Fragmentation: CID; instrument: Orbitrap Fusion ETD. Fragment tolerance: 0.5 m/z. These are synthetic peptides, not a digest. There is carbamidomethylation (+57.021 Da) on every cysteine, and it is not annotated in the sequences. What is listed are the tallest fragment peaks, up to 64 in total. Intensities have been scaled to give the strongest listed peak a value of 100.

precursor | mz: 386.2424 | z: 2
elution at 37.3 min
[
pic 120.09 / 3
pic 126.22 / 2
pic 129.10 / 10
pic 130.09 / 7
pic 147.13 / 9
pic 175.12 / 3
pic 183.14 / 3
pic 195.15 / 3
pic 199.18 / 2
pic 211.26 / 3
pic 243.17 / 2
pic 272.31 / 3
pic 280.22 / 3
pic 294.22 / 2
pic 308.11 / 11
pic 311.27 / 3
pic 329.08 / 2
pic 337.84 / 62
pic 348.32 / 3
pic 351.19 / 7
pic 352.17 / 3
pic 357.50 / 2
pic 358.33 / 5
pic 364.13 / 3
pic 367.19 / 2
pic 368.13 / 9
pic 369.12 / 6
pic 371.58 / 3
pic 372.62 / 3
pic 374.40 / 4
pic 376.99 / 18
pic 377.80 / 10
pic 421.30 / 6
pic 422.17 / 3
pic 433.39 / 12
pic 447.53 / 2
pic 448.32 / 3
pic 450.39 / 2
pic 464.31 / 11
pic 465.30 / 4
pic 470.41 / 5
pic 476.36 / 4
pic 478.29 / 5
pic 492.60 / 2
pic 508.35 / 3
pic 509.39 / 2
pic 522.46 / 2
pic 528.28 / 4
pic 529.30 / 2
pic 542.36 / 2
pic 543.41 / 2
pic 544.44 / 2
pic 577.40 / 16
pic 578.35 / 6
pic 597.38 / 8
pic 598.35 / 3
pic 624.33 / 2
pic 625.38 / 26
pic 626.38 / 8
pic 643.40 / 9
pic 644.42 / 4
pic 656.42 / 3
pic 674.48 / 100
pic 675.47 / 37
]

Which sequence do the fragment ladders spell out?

Neutral mass 770.470 Da (precursor m/z 386.2424, 2+).

Reading from the C-terminal end, the y series starts at water plus a proton (19.018):
y1 147.13: +128.11 = K/Q
y2 294.22: +147.09 = F
y3 351.19: +56.97 = G
y4 464.31: +113.12 = L/I
y5 577.40: +113.09 = L/I
y6 674.48: +97.08 = P
Spacing between the final y ion and MH+: 97.00 = P

The b series goes from the N-terminus, and its starting value is a proton (1.007):
b2 195.15: +194.14 = a gap that fits G + H, or P + P (order open)
b3 308.11: +112.96 = L/I
b4 421.30: +113.19 = L/I
b5 478.29: +56.99 = G
b6 625.38: +147.09 = F
Between the last b ion and the whole peptide (MH+ - H2O): 128.09 = K/Q

Record: peptide PPLLGFK, matched; mass 770.469 Da, calculated. These steps cannot tell L from I or K from Q.

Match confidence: 0.99
Labelled peaks: y1 147.13; y2 294.22; y3 351.19; y4 464.31; y5 577.40; y6 674.48; y6++ 337.84; b2 195.15; b3 308.11; b4 421.30; b5 478.29; b6 625.38; y1-H2O 129.10; a3 280.22; imm F 120.09; y4 13C 465.30; y5 13C 578.35; b6 13C 626.38; y6 13C 675.47